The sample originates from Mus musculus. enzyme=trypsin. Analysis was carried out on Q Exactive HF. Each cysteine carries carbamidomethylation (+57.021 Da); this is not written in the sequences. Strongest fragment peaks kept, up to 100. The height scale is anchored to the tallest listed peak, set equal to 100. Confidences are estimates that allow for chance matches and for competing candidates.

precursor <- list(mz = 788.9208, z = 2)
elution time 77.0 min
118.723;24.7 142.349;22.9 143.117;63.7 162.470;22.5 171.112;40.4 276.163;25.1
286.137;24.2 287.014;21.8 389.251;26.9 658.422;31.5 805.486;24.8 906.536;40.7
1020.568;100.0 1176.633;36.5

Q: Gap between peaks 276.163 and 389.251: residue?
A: The difference is 113.088, which corresponds to leucine or isoleucine (L/I), residue mass 113.084.

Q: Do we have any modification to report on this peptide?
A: Yes: acetylation on K10.

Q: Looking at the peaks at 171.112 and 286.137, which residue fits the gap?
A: With a residue mass of 115.027, aspartate (D) matches the gap of 115.025.

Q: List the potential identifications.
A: {"AVDDGVNTFK(+42.01)VLTR": 0.99}

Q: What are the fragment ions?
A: 1020.57 y8+, 143.12 a2+, 906.54 y7+, 171.11 b2+, 658.42 y5+, 389.25 y3+, 276.16 y2+, 805.49 y6+, 286.14 b3+

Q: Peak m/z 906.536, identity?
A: m/z: 906.536 | Ion: y7+ | Description: the last 7 residues (TFKVLTR), charge 1+

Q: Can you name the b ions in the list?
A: b2 and b3.